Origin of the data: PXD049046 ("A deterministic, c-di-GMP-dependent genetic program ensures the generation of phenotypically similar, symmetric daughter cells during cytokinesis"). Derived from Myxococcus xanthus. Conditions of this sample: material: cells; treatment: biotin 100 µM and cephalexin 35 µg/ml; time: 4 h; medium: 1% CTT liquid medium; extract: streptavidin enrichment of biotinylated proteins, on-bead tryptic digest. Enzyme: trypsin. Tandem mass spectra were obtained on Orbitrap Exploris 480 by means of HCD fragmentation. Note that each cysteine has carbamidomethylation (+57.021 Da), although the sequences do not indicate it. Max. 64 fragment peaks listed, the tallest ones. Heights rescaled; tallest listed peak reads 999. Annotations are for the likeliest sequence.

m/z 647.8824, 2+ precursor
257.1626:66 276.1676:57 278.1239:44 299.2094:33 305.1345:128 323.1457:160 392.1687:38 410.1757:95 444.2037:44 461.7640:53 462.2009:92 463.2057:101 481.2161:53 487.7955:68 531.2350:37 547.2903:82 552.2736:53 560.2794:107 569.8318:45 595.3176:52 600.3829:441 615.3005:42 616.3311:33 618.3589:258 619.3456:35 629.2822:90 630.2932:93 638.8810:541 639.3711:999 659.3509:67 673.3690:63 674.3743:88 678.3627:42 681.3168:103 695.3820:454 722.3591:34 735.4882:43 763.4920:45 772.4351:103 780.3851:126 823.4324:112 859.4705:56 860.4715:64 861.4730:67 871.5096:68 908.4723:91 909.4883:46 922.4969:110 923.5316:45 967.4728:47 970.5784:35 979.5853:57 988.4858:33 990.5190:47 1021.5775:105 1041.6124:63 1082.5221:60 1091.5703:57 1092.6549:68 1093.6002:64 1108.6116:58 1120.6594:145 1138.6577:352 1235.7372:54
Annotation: 257.1626 is y2-NH3; 461.7640 is b9^2; 569.8318 is y11^2; 600.3829 is y5; 638.8810 is precursor-H2O^2; 639.3711 is precursor-NH3^2; 678.3627 is b7-NH3; 695.3820 is b7; 772.4351 is y7; 823.4324 is b8; 871.5096 is y8; 922.4969 is b9; 970.5784 is y9; 1021.5775 is b10; 1041.6124 is y10; 1092.6549 is a11; 1120.6594 is b11; 1138.6577 is y11
Shortlist:
1) RPAVVGDQVVVR (confidence 99%)
Intensity explained: 54%; Backbone bonds with an ion: 10 of 11; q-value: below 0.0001; Measured neutral mass: 1293.750 Da; Stretches of unproven order: G6-D7